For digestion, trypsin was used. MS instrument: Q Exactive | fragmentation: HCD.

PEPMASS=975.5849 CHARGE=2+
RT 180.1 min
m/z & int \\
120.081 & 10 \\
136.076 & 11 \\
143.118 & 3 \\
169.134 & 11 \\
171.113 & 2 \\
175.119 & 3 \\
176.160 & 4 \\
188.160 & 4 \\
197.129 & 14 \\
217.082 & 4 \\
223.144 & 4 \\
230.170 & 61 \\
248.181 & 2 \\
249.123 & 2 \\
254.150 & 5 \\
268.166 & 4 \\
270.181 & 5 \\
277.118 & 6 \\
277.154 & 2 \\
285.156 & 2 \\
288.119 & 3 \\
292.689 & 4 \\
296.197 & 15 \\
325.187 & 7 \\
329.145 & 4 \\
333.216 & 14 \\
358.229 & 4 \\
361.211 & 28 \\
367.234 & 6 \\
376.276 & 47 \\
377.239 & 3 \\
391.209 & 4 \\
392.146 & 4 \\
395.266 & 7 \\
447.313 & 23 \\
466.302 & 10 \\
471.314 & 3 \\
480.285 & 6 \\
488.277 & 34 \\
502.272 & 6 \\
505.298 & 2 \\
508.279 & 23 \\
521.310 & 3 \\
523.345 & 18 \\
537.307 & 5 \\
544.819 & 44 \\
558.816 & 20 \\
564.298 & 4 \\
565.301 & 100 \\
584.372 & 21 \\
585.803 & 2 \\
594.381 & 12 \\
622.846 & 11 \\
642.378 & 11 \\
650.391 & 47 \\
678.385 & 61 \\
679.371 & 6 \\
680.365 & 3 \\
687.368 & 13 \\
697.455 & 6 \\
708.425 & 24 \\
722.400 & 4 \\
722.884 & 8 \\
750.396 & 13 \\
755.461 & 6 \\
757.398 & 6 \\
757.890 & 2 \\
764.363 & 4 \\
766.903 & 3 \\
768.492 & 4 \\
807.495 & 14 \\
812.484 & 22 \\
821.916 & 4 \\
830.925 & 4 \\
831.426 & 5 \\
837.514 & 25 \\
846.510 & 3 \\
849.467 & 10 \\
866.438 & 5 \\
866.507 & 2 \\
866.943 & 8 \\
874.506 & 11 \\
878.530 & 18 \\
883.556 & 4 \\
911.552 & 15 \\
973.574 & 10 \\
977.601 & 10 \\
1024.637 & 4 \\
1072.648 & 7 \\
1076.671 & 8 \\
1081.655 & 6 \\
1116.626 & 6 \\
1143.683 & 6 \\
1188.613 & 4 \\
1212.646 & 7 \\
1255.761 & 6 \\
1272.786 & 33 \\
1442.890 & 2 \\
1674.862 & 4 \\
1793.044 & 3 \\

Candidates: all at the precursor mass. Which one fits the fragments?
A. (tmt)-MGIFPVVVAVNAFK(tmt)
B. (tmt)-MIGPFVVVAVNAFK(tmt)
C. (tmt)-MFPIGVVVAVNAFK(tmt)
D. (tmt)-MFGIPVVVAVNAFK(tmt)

The answer is D. How many b and y ions does each candidate match? 15 for A, 13 for B, 15 for C and 18 for D.

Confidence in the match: almost certain, 99%
Peak labels: 376.28 y1, 523.35 y2, 594.38 y3, 708.43 y4, 807.50 y5, 878.53 y6, 977.60 y7, 1076.67 y8, 1272.79 y10, 1442.89 y12, 361.21 b1, 508.28 b2, 565.30 b3, 678.39 b4, 874.51 b6, 973.57 b7, 1072.65 b8, 1143.68 b9, 1255.76 y10-17, 333.22 a1, 480.29 a2, 537.31 a3, 650.39 a4, 846.51 a6, 143.12 internal GI-28, 169.13 internal PV-28, 171.11 internal GI, 197.13 internal PV, 268.17 internal GIP, 270.18 internal VVA, 285.16 internal AVN, 296.20 internal PVV, 367.23 internal GIPV, 395.27 internal PVVV, 466.30 internal PVVVA, 120.08 immonium F, 230.17 cleaved tag